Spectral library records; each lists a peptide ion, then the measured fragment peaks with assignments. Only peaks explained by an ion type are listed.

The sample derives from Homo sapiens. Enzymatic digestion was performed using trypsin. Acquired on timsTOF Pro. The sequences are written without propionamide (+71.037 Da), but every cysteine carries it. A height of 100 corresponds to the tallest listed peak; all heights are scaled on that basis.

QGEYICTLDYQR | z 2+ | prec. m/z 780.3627
315.130 15 b3
407.157 8 internal DYQ
460.189 6 b4-H2O
461.165 17 b4-NH3
466.244 10 y3
478.192 11 b4
574.256 14 b5-NH3
581.267 29 y4
591.280 5 b5
694.351 32 y5
765.330 7 b6
795.394 35 y6
969.441 100 y7
1076.469 6 b9-H2O
1082.524 48 y8
1245.587 14 y9
1431.658 9 y11
Estimated confidence: 0.99

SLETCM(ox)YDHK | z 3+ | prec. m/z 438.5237
266.164 16 y2-H2O
284.172 29 y2
381.194 18 y3-H2O
399.191 13 y3
410.178 22 y6-CH4SO²⁺
433.171 10 y6-H2O²⁺
442.181 9 y6²⁺
483.697 18 y7-H2O²⁺
544.252 12 y4-H2O
557.228 27 y8²⁺
562.263 99 y4
586.198 11 internal TCM(ox)Y
645.301 100 y5-CH4SO
691.282 12 y5-H2O
709.297 36 y5
819.345 25 y6-CH4SO
866.323 12 y6-NH3
883.339 65 y6
984.399 56 y7
1095.425 96 y8-H2O
Estimated confidence: 0.99